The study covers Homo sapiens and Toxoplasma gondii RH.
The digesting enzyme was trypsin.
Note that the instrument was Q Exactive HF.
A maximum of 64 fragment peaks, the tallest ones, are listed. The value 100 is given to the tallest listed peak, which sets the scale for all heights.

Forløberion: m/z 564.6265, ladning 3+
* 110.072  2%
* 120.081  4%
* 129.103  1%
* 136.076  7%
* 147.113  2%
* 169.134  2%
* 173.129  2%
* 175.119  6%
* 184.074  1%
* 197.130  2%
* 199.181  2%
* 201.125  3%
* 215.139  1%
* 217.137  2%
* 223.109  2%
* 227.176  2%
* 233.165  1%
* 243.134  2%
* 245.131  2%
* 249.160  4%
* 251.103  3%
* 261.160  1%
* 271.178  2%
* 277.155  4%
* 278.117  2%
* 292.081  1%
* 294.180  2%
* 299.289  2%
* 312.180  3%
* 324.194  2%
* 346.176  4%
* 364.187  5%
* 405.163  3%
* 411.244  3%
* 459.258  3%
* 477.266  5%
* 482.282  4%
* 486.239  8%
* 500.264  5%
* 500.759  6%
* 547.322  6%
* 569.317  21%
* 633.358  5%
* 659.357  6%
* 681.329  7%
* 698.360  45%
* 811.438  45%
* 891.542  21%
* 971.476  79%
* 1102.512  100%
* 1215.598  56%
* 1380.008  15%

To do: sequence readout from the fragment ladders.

With m/z 564.6265 and charge 3+, the precursor has a neutral mass of 1690.858 Da.

Series: y; read from: C-terminus; start: water plus a proton (19.018):
y1 175.119: +156.101 = R
y2 312.180: +137.061 = H
y3 411.244: +99.064 = V
y4 482.282: +71.038 = A
y5 569.317: +87.035 = S
y6 698.360: +129.043 = E
y7 811.438: +113.078 = L/I
y8 971.476: +160.038 = C(+57.02)
y9 1102.512: +131.036 = M
y10 1215.598: +113.086 = L/I
Interval from the last y ion to the full peptide (MH+): 476.27 = an unread stretch

With a proton (1.007) as the starting point, the b ladder from the N-terminus reads:
b2 201.125: +200.118 = a gap that could be L/I + S, or T + V
b3 364.187: +163.062 = Y
b4 477.266: +113.079 = L/I

The steps fix [200.118]YLLMC[Carbamidomethyl]LESAVHR, where a mass stands for residues that they leave open. L stands for leucine or isoleucine, which have the same mass.

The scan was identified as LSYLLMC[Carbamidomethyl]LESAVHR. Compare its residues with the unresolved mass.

LS weighs 200.116, for the gap of 200.118.
Peptide mass: 1690.853 Da (calculated).

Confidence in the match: very high
Annotated peaks: H immonium 110.07, Y immonium 136.08, a2 173.13, y1 175.12, internal LL-CO 199.18, b2 201.13, internal LE-CO 215.14, internal LM-CO 217.14, internal SY-CO 223.11, internal LL 227.18, internal LE 243.13, internal LM 245.13, internal YL-CO 249.16, internal SY 251.10, internal YL 277.16, y2 312.18, b3-H2O 346.18, b3 364.19, internal LMC[Carbamidomethyl] 405.16, y3 411.24, b4-H2O 459.26, b4 477.27, y4 482.28, y8²⁺ 486.24, y5 569.32, y6-NH3 681.33, y6 698.36, y7 811.44, y8 971.48, y9 1102.51, y10 1215.60